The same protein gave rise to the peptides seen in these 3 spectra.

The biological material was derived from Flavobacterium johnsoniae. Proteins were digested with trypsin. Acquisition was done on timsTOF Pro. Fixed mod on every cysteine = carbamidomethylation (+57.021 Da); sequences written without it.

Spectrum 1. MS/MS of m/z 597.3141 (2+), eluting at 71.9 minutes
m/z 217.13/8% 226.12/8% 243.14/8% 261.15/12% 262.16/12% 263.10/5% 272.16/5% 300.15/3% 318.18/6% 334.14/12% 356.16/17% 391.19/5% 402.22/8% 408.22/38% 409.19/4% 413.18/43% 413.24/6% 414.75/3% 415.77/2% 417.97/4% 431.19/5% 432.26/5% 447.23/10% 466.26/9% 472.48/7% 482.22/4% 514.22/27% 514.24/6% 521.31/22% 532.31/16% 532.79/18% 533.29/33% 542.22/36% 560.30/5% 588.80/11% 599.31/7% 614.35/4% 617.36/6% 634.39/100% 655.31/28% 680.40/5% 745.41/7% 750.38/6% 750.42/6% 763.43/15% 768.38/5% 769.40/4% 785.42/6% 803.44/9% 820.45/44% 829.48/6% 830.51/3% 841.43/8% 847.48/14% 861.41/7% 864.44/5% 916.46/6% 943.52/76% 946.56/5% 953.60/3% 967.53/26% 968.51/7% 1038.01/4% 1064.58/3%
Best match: EPFGELIFNK
Probability: 99%
What each peak is: y2 261.15; internal FGE 334.14; b3-18 356.16; y3-17 391.19; y7-17^2+ 402.22; y3 408.22; b4-18 413.18; internal GELI 413.24; b4 431.19; y4 521.31; y9^2+ 532.79; b5-18 542.22; parent-17^2+ 588.80; y5-17 617.36; y5 634.39; b6-18 655.31; y6 763.43; y7-17 803.44; y7 820.45; y8 967.53; y9 1064.58

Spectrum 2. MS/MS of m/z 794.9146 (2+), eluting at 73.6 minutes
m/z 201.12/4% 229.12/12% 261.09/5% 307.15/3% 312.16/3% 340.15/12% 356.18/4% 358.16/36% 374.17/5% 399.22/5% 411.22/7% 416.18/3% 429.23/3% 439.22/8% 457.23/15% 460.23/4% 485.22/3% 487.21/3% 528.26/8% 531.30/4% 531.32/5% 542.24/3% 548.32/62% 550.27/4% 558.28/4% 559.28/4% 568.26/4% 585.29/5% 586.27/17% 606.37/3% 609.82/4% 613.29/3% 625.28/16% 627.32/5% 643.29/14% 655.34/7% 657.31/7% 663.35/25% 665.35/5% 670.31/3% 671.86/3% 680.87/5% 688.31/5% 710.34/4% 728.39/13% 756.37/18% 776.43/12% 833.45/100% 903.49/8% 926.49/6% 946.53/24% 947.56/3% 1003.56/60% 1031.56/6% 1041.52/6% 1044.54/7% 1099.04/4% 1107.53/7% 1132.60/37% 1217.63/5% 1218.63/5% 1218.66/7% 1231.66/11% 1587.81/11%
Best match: EVEVEGIGLDPLYR
Probability: 99%
What each peak is: a2 201.12; b2 229.12; b3-18 340.15; b3 358.16; a4 429.23; b4-18 439.22; b4 457.23; y4 548.32; a5 558.28; b5-18 568.26; b5 586.27; b6-18 625.28; b6 643.29; y5 663.35; y12-18^2+ 671.86; a7 728.39; b7 756.37; y6 776.43; y7 833.45; b9 926.49; y8 946.53; y9 1003.56; b10 1041.52; y10 1132.60; y11 1231.66

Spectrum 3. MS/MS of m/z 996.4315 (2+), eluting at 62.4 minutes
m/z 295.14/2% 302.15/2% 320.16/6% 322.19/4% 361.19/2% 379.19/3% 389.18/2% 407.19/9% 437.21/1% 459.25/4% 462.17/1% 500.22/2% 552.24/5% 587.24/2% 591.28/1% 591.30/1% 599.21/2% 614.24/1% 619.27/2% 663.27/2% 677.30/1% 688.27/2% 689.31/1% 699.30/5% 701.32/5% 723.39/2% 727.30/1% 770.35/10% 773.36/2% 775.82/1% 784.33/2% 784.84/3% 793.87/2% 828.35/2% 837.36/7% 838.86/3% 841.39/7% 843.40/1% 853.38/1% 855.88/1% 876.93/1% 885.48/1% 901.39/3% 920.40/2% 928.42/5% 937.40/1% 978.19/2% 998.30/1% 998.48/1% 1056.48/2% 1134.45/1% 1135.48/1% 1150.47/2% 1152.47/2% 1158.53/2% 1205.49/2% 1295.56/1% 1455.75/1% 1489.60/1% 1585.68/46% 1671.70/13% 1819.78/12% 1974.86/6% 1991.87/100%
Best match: TAFSPSDETQSAAFDDFR
Probability: 99%
What each peak is: b3-18 302.15; b3 320.16; y2 322.19; b4-18 389.18; b4 407.19; y3 437.21; y4 552.24; b6 591.28; y5 699.30; y6 770.35; y14-18^2+ 784.33; y14-17^2+ 784.84; y15-17^2+ 828.35; y7 841.39; y16-18^2+ 901.39; y8 928.42; y17-17^2+ 937.40; y9 1056.48; b11-17 1134.45; b12-17 1205.49; y14 1585.68; y16 1819.78; parent 1991.87

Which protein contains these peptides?
Protein involved in gliding motility SprA (SAMN05444388_101261, A0A1M5G5I4).